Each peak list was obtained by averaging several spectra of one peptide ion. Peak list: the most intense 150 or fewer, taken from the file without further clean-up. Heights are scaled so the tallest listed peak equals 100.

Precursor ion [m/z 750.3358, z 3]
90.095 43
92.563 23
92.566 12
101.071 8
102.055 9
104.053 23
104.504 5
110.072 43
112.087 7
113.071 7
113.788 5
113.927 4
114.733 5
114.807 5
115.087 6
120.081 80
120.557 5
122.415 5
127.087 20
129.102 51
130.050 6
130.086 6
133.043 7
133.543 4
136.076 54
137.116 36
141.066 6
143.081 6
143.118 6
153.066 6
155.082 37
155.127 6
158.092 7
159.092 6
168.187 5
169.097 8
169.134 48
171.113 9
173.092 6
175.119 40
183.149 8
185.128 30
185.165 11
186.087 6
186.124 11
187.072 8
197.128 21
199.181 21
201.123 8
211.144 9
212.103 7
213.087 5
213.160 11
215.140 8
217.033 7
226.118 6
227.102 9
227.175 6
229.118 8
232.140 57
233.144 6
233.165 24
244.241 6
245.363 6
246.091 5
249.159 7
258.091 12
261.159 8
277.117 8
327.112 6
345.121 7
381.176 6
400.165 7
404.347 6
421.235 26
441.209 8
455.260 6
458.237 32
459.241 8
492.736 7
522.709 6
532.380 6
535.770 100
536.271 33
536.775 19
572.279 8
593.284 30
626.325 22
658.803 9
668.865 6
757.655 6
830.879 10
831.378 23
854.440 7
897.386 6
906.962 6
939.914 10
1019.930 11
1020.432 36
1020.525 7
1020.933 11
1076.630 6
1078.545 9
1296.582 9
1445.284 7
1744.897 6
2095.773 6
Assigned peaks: {"175.12": "y1 +R", "458.24": "y4 +PGE", "572.28": "y5 +N", "421.24": "y7++ +RL", "535.77": "y9++ +ND", "593.28": "y10++ +N(deam)", "658.80": "y11++ +M", "830.88": "y14++ +C(cam)LA", "939.91": "y16++ +SM", "1019.93": "y18++ +GC", "211.14": "b2 +LP", "158.09": "y1-NH3", "441.21": "y4-NH3", "183.15": "a2", "258.09": "int. PGC", "345.12": "int. PGCS", "102.06": "immonium E", "104.05": "immonium M", "112.09": "immonium R-NH3", "133.04": "immonium C(cam)", "459.24": "y4 13C", "536.27": "y9++ 13C", "536.78": "y9++ 13C2"}
Peptide: LPGCSMC(cam)LAMN(deam)NDRLNPGER
Est. probability: 0.95
Runners-up: none
Modified residues: carbamidomethylation on C7 and deamidation on N11; Molecular formula: C89H149N29O31S4; Theoretical neutral mass: 2247.9857 Da; Matched intensity: 28%; Backbone bonds with an ion: 10 of 19; From protein: 3-isopropylmalate dehydratase large subunit (leuC, P0A6A6); Protein positions: 404-423; Order not fixed by the main ion series: L1-P2, G3-C4, S5-M6, C7-A9, N12-D13, R14-L15, P17-E19

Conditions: Taxonomy: Escherichia coli. How were the ions fragmented? By HCD.